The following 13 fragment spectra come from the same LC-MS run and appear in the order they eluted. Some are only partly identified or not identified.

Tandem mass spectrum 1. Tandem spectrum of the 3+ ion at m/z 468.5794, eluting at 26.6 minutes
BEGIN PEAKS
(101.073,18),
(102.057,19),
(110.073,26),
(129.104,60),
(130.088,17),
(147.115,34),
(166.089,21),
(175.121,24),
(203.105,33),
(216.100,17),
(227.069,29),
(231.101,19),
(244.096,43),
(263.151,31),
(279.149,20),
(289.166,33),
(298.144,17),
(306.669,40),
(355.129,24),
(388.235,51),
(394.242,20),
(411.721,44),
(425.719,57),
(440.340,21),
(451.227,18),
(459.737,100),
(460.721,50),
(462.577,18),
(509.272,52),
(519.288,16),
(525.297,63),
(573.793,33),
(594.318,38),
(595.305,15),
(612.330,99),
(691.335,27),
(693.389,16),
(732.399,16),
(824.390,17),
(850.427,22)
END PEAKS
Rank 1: QDQLATKEDVEK
Posterior probability: 60%
Other candidates: none close
Matched peaks: 244.096 (b_2) | 147.115 (y_1) | 227.069 (b_2-NH3) | 355.129 (b_3-NH3) | 462.577 (p-H2O^3) | 451.227 (y_8-H2O^2) | 101.073 (a_1) | 130.088 (y_1-NH3) | 216.100 (a_2)

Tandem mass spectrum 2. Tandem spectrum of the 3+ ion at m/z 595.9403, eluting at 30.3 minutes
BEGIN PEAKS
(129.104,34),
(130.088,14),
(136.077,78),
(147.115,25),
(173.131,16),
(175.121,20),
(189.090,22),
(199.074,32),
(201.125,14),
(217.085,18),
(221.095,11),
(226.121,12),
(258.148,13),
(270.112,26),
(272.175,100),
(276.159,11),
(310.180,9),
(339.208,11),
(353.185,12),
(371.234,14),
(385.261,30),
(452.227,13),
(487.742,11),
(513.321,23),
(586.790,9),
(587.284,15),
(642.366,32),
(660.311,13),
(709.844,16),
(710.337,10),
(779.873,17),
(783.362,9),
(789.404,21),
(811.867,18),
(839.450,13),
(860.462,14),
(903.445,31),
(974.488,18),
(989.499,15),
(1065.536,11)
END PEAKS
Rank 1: YGM(ox)VYIDRDEHDEK
Posterior probability: 90%
Other candidates: none close
Monoisotopic mass: 1784.7676 Da | Order not shown by the fragments: Y5-D12
Matched peaks: 136.077 (imm(Y)) | 129.104 (y_1-H2O) | 147.115 (y_1) | 811.867 (y_13^2) | 779.873 (y_13-CH4SO^2) | 709.844 (y_11^2) | 130.088 (y_1-NH3) | 660.311 (y_10^2) | 258.148 (y_2-H2O) | 221.095 (b_2) | 276.159 (y_2) | 783.362 (y_12^2)

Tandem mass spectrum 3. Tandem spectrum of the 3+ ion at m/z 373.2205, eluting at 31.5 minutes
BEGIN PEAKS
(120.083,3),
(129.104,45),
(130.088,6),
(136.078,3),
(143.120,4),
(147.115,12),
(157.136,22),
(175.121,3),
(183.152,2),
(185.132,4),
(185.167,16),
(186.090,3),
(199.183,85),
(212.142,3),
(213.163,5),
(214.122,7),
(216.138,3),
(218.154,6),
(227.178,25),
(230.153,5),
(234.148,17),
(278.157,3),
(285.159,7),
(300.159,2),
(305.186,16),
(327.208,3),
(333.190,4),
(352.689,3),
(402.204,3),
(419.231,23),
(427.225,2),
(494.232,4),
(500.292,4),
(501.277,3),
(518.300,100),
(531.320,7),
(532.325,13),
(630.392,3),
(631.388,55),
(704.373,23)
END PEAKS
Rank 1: AITKPISEMK
Posterior probability: 90%
Other candidates: none close
Monoisotopic mass: 1116.6213 Da | Order not shown by the fragments: A1-I2, T3-K4, P5-I6, S7-E8
Matched peaks: 129.104 (y_1-H2O) | 704.373 (y_6) | 157.136 (a_2) | 147.115 (y_1) | 130.088 (y_1-NH3) | 185.132 (b_2) | 494.232 (y_4) | 278.157 (y_2) | 352.689 (y_6^2)

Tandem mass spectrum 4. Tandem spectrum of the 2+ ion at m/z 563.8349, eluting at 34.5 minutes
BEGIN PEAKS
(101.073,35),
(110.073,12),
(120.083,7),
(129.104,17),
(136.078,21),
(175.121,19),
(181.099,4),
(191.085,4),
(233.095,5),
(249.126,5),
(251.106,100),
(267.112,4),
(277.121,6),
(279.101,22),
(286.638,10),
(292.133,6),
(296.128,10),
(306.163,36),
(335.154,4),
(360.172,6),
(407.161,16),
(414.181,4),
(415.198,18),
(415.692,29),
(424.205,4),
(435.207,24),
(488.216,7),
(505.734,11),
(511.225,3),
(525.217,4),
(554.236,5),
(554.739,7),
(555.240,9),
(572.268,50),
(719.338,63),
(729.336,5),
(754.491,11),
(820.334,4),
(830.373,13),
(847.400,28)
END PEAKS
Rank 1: DEKPLGIVQK
Posterior probability: 60%
Other candidates: none close
Matched peaks: 129.104 (y_1-H2O) | 754.491 (y_7)

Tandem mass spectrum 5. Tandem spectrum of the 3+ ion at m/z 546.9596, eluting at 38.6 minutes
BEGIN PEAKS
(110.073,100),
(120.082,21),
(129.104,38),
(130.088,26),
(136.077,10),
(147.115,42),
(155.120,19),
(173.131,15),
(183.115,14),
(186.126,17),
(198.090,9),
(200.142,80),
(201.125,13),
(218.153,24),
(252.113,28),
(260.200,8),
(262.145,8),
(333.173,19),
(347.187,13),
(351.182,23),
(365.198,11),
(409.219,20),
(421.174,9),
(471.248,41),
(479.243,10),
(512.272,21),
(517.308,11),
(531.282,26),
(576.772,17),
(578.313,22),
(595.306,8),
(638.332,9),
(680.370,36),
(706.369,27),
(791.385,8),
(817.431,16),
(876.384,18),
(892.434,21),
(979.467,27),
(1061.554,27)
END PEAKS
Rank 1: NIHNVPFHYEQIK
Posterior probability: 99%
Other candidates: none close
Monoisotopic mass: 1637.8314 Da | Order not shown by the fragments: N1-I2, P6-F7, E10-Q11
Matched peaks: 110.073 (imm(H)) | 200.142 (a_2) | 147.115 (y_1) | 471.248 (b_8-H2O^2) | 129.104 (y_1-H2O) | 680.370 (y_5) | 252.113 (HN internal) | 1061.554 (y_8) | 706.369 (y_11^2) | 130.088 (y_1-NH3) | 531.282 (y_8^2) | 351.182 (HNV internal) | 578.313 (b_5) | 120.082 (imm(F)) | 409.219 (y_6^2) | 817.431 (y_6) | 347.187 (b_3-H2O) | 517.308 (y_4) | 365.198 (b_3) | 136.077 (imm(Y)) | 479.243 (b_4) | 421.174 (YEQ internal) | 260.200 (y_2)

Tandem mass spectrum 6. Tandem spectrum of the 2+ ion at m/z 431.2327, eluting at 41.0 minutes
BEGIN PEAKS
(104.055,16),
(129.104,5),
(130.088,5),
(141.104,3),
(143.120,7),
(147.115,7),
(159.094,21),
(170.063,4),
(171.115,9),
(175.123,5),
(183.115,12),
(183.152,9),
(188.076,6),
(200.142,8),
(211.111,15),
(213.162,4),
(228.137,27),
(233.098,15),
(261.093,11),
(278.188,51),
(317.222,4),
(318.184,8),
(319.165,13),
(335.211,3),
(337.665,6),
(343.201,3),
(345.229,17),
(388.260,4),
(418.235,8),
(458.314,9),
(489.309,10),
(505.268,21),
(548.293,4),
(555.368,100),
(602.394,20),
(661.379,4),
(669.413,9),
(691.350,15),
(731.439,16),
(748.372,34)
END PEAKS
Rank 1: LGWSVGDK
Posterior probability: 99%
Other candidates: none close
Monoisotopic mass: 860.4392 Da | Protein match: ATP-dependent DNA helicase (pcrA, A0AAW8R718) | Location: 689-696 | Order not shown by the fragments: G6-D7
Matched peaks: 748.372 (y_7) | 505.268 (y_5) | 159.094 (imm(W)) | 691.350 (y_6) | 319.165 (y_3) | 171.115 (b_2) | 418.235 (y_4) | 147.115 (y_1) | 143.120 (a_2) | 337.665 (y_6-NH3^2) | 129.104 (y_1-H2O) | 130.088 (y_1-NH3)

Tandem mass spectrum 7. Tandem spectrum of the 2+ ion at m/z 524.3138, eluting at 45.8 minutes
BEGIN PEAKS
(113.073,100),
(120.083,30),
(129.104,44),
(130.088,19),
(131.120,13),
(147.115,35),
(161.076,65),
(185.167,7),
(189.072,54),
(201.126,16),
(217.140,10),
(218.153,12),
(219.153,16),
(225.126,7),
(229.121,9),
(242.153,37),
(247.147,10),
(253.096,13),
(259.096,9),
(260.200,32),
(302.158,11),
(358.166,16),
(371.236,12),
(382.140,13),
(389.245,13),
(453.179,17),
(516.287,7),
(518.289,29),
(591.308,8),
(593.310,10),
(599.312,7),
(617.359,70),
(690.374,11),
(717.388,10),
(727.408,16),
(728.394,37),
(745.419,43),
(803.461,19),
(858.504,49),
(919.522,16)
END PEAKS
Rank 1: KGLMGMVLAK
Posterior probability: 90%
Other candidates: none close
Monoisotopic mass: 1046.5980 Da | Protein match: Tetratricopeptide repeat protein (CKN69_11425, A0A7Z8CXN6) | Location: 177-186 | Order not shown by the fragments: G2-V7
Matched peaks: 147.115 (y_1) | 130.088 (y_1-NH3) | 919.522 (y_9) | 201.126 (y_2-NH3) | 218.153 (y_2) | 717.388 (b_7)

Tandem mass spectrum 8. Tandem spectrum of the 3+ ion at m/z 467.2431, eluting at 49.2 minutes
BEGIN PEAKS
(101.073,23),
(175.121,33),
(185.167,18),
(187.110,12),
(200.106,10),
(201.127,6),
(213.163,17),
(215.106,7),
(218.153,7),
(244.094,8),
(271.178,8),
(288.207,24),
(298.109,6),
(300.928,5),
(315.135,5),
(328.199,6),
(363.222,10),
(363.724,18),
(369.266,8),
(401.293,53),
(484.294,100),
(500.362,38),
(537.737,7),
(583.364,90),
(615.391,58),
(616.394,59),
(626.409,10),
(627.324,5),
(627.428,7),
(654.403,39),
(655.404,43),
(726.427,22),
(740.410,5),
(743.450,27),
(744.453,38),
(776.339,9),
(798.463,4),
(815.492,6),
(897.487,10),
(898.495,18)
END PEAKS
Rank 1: IDSTGWLSHLDR
Posterior probability: 90%
Other candidates: none close
Monoisotopic mass: 1398.6892 Da | Order not shown by the fragments: I1-W6, S8-D11
Matched peaks: 175.121 (y_1) | 201.127 (a_2) | 740.410 (y_6) | 627.324 (y_5)

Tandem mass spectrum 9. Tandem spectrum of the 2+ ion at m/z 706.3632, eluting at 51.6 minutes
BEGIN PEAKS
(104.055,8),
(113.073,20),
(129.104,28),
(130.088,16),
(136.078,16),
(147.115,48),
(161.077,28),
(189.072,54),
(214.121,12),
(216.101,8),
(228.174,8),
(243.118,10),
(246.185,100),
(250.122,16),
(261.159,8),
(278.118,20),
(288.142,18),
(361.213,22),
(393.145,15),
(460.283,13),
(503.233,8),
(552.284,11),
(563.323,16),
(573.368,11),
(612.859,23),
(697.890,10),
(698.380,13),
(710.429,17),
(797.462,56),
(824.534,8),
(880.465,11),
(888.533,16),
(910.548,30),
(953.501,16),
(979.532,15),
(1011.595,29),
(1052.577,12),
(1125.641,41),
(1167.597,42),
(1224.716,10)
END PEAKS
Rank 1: NYDMPIIM(ox)VTAK
Posterior probability: 85%
Other candidates: none close
Monoisotopic mass: 1410.6887 Da | Order not shown by the fragments: N1-Y2, P5-A11
Matched peaks: 147.115 (y_1) | 278.118 (b_2) | 130.088 (y_1-NH3) | 888.533 (y_8) | 136.078 (imm(Y)) | 250.122 (a_2) | 393.145 (b_3) | 104.055 (imm(M))

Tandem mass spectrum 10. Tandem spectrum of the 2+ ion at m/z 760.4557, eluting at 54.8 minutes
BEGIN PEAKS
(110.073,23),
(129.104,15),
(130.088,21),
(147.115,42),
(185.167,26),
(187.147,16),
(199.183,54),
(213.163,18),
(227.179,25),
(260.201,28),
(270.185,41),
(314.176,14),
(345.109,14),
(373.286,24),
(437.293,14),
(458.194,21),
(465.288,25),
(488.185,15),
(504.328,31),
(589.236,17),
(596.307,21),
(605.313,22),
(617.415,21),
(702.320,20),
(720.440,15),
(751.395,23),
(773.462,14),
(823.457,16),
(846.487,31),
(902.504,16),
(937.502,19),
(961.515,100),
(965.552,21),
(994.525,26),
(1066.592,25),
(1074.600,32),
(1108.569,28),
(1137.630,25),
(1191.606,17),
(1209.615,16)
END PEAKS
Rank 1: VLGLATGSTPISLYK
Posterior probability: 90%
Other candidates: none close
Monoisotopic mass: 1518.8657 Da | Protein match: Glucosamine-6-phosphate deaminase (nagB, A0A2R7ZXV2) | Location: 30-44 | Order not shown by the fragments: V1-L2, G7-T9, P10-Y14
Matched peaks: 147.115 (y_1) | 270.185 (b_3) | 185.167 (a_2) | 1066.592 (y_10) | 1137.630 (y_11) | 130.088 (y_1-NH3) | 965.552 (y_9) | 213.163 (b_2) | 129.104 (y_1-H2O) | 720.440 (y_6)

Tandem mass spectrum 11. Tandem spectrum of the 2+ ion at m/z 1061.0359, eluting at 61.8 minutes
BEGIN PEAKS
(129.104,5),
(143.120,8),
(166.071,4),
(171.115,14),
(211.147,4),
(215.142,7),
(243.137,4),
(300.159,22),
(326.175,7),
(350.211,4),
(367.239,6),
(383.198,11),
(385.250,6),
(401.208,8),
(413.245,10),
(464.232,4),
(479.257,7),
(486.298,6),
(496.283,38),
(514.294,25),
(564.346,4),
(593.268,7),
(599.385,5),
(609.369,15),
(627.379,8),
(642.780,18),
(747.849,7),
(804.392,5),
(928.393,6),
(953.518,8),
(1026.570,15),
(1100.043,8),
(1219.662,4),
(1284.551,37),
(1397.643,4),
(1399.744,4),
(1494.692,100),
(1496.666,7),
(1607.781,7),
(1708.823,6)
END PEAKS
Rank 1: GIEITLPLPQMGYDEAMSR
Posterior probability: 99%
Other candidates: none close
Monoisotopic mass: 2120.0282 Da | Protein match: Aspartate--tRNA ligase (aspS, A0A7Z8CXB2) | Location: 266-284 | Order not shown by the fragments: G1-I2, P9-M11, G12-E15, A16-R19
Matched peaks: 1494.692 (y_13) | 496.283 (b_5-H2O) | 1284.551 (y_11) | 514.294 (b_5) | 300.159 (b_3) | 642.780 (y_11^2) | 609.369 (b_6-H2O) | 171.115 (b_2) | 413.245 (b_4) | 143.120 (a_2) | 627.379 (b_6) | 1607.781 (y_14) | 215.142 (IT internal) | 747.849 (y_13^2) | 486.298 (a_5) | 1708.823 (y_15) | 385.250 (a_4) | 928.393 (y_8) | 804.392 (y_14^2) | 599.385 (a_6) | 243.137 (IE internal) | 211.147 (LP internal) | 1397.643 (y_12) | 464.232 (y_4)

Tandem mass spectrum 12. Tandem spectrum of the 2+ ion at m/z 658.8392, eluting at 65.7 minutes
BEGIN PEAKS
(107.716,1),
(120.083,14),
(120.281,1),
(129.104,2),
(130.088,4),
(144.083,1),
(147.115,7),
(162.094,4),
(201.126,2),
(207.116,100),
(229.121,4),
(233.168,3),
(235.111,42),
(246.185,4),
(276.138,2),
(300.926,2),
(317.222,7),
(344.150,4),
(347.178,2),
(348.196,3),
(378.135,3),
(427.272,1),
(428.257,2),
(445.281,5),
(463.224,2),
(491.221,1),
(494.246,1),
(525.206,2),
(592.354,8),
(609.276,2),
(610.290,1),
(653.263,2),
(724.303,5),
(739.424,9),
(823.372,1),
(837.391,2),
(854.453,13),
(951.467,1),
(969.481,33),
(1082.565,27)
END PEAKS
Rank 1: SFLDDFFQAVK
Posterior probability: 99%
Other candidates: none close
Monoisotopic mass: 1315.6449 Da | Order not shown by the fragments: S1-F2
Matched peaks: 207.116 (a_2) | 235.111 (b_2) | 969.481 (y_8) | 1082.565 (y_9) | 120.083 (imm(F)) | 854.453 (y_7) | 739.424 (y_6) | 592.354 (y_5) | 317.222 (y_3) | 147.115 (y_1) | 445.281 (y_4) | 344.150 (LDD internal) | 246.185 (y_2) | 229.121 (LD internal) | 130.088 (y_1-NH3) | 348.196 (b_3) | 378.135 (DDF internal) | 201.126 (LD-CO internal) | 525.206 (DDFF internal) | 276.138 (FQ internal) | 463.224 (b_4) | 347.178 (FQA internal) | 129.104 (y_1-H2O) | 428.257 (y_4-NH3) | 494.246 (FFQA internal) | 951.467 (y_8-H2O) | 491.221 (FLDD internal) | 427.272 (y_4-H2O)

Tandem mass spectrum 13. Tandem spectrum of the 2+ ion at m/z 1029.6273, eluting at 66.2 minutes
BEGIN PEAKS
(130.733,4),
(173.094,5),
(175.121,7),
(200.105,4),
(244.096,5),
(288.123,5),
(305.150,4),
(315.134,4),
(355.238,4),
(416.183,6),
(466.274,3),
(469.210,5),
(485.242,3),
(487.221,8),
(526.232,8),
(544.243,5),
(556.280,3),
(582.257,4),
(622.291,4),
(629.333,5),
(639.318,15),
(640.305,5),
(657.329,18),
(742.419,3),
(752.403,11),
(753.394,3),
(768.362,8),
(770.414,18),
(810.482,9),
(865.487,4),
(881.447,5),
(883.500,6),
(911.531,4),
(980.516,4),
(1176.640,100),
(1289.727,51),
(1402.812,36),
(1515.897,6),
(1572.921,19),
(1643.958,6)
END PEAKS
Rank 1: AQLPEALVILVTPPPSTALK
Posterior probability: 60%
Other candidates: none close
Matched peaks: 810.482 (y_8) | 911.531 (y_9) | 200.105 (b_2)

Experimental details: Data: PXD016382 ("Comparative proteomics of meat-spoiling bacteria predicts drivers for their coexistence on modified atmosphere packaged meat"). Recorded for this sample: material: bacterial cells; medium: meat simulation medium; time: exponential growth phase. Cleaved with trypsin. The instrument was Q Exactive HF-X, and the fragmentation method was HCD.